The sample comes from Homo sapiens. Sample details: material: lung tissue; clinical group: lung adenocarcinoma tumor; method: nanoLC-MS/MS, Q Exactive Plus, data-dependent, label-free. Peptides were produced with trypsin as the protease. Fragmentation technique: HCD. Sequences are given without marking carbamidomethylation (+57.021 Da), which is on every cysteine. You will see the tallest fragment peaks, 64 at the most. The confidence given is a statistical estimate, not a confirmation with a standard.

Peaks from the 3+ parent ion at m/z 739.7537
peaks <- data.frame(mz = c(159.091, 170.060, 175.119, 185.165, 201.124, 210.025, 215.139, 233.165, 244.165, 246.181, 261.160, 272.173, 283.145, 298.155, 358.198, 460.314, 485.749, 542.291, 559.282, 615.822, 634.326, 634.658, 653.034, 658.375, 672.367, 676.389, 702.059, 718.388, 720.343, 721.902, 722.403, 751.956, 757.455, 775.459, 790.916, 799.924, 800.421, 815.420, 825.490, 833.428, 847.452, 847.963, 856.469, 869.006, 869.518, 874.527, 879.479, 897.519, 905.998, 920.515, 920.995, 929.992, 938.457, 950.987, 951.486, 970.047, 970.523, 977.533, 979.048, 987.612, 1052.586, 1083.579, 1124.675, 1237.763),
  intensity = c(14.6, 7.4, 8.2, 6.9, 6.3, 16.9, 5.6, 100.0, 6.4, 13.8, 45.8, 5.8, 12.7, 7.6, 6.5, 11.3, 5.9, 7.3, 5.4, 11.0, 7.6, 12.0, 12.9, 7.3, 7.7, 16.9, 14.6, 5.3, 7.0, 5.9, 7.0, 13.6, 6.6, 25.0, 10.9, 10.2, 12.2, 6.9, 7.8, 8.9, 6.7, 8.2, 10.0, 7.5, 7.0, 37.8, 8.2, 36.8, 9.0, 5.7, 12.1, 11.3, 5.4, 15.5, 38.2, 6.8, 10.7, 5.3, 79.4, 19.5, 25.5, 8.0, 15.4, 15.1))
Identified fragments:
215.139,int(TL)
233.165,a2
246.181,y2
261.160,b2
460.314,y4
615.822,b10(2+)
653.034,y17(3+)
658.375,y6-18
672.367,b11(2+)
676.389,y6
702.059,y18(3+)
721.902,b12(2+)
722.403,b12(2+) isotope
751.956,y13(2+)
757.455,y7-18
775.459,y7
825.490,y14(2+)
869.006,y15(2+)
874.527,y8
879.479,b15(2+)
897.519,y16(2+)
920.995,b16-18(2+)
929.992,b16(2+)
970.047,y17-18(2+)
977.533,b17-18(2+)
979.048,y17(2+)
987.612,y9
1052.586,y18(2+)
1124.675,y10
1237.763,y11
Proposed sequence: IFYGSFHKLHIVVSETLVK
Posterior probability: 0.99
Modified residues: none; Calculated monoisotopic mass: 2216.2358 Da; Explained intensity: 65%; Bonds covered: 15 of 18; Protein's organism: Homo sapiens; Observed mass: 2216.239 Da; Residues the ladder does not order: H7-K8, S14-E15, V18-K19